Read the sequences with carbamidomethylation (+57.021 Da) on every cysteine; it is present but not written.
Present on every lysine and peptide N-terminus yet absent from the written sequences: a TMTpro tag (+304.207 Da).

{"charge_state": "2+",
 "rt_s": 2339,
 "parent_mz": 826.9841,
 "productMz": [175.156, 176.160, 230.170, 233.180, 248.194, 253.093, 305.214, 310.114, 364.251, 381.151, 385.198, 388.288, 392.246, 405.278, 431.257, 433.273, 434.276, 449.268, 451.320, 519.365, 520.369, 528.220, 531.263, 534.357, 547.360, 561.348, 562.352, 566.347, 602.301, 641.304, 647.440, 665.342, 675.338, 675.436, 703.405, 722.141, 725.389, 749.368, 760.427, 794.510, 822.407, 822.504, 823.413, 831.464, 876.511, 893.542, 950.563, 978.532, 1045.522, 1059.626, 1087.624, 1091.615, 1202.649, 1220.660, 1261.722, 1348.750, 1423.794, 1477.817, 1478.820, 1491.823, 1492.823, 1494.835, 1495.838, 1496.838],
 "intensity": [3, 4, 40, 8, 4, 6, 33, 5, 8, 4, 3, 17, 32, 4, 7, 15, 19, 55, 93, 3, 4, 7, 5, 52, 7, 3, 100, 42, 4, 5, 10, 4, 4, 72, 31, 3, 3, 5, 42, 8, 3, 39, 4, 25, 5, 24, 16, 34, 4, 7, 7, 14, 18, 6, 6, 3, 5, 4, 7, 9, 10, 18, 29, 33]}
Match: SGIIFAGHDK, 0.99
Mods: only the fixed ones; Calculated mass: 1651.9543 Da; Intensity explained: 71%; From protein: Limbic system-associated membrane protein (Lsamp, Q62813); Protein positions: 68-77; Observed mass: 1651.954 Da
Ions assigned: 562.352 is b3; 451.320 is y1; 675.436 is b4; 449.268 is b2; 534.357 is a3; 566.347 is y2; 760.427 is y4; 822.504 is b5; 978.532 is y6; 305.214 is whole tag; 392.246 is b1; 703.405 is y3; 831.464 is y5; 893.542 is b6; 1202.649 is b9; 950.563 is b7; 1091.615 is y7; 647.440 is a4; 794.510 is a5; 364.251 is a1; 1087.624 is b8; 1059.626 is a8; 431.257 is b2-H2O; 253.093 is int. HD; 1261.722 is y9; 310.114 is int. GHD; 381.151 is int. AGHD

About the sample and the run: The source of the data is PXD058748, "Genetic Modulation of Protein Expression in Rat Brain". The specimen is from Rattus norvegicus. The sample: material: whole brain. Proteins were cut into peptides with trypsin. How were the spectra acquired? On Orbitrap Fusion, using HCD.